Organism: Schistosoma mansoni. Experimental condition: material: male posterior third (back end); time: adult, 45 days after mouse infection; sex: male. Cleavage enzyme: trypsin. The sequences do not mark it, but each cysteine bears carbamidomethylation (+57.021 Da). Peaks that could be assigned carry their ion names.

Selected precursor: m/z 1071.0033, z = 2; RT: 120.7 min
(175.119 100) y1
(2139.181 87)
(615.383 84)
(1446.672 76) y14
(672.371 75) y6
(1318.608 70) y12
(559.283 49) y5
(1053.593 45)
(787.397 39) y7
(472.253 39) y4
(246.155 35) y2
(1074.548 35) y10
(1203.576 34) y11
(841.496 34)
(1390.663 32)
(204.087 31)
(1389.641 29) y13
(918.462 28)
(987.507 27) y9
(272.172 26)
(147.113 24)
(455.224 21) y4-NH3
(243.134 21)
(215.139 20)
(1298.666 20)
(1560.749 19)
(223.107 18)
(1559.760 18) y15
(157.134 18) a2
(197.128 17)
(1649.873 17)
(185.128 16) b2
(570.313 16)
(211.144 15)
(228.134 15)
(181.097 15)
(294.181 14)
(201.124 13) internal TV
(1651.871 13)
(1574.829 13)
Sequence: AIYSM(ox)LGADESTVDLSPEAR [secure, 99%]
Modifications: oxidation on M5; Explained intensity: 53%; Source protein: Putative neuronal calcium sensor (A0A3Q0KH73); Position in protein: 130-149; Organism: Schistosoma mansoni; Measured neutral mass: 2139.992 Da; Residues whose order the peaks leave open: A1-I2, Y3-M5, T12-V13, P17-E18